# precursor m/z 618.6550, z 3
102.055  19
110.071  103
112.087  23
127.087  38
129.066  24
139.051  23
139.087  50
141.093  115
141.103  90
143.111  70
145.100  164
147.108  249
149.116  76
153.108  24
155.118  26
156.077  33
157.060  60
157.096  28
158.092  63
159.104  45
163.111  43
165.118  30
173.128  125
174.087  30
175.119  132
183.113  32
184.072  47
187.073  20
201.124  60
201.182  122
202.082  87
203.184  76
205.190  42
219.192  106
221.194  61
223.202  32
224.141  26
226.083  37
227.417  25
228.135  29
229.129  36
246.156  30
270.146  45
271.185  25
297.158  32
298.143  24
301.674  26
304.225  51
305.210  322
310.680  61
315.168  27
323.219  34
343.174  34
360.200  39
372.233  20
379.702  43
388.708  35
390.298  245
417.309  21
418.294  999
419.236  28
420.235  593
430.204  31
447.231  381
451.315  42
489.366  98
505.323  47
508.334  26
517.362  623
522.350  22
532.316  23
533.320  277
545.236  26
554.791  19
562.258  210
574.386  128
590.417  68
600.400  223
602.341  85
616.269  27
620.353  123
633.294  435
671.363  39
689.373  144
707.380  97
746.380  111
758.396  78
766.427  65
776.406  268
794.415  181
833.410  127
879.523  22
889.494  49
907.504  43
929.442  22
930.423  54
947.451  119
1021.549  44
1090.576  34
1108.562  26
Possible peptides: {"(itraq8)-DISSSLNSLADSNAR": "99%"}
Precursor error: -0.1 ppm | Intensity explained: 49% | Cleavages seen: 14 of 14 | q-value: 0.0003 | Residues whose order the peaks leave open: none
Assigned peaks:
420.235	b1+
633.294	y6+
447.231	y4+
305.210	intact tag
533.320	b2+
776.406	b5-H2O+
562.258	y5+
794.415	b5+
689.373	b4-H2O+
175.119	y1+
833.410	y8+
173.128	int(IS-CO)
620.353	b3+
947.451	y9+
746.380	y7+
707.380	b4+
202.082	int(NS)
602.341	b3-H2O+
766.427	a5+
158.092	y1-NH3+
201.124	int(IS)
930.423	y9-NH3+
889.494	b6-H2O+
184.072	int(NS-H2O)
505.323	a2+
1021.549	b7+
907.504	b6+
360.200	y3+
229.129	y2-NH3+
343.174	y3-NH3+
1090.576	b8-H2O+
297.158	int(SLN-H2O)
183.113	int(IS-H2O)
430.204	y4-NH3+
246.156	y2+
174.087	int(NS-CO)
228.135	int(LN)
315.168	int(SLN)
616.269	y6-NH3+
545.236	y5-NH3+
112.087	immonium R-NH3
929.442	y9-H2O+
187.073	int(AD)

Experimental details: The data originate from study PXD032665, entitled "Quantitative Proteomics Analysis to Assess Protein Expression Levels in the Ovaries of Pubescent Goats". Sample origin: Capra hircus. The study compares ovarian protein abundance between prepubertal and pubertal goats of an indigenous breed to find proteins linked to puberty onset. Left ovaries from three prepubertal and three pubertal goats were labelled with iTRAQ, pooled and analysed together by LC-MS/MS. The sample: strain: Anhui white goat; material: ovary; itraq mix: prepubertal and pubertal ovaries. Enzyme: trypsin. Spectrometer: Q Exactive HF.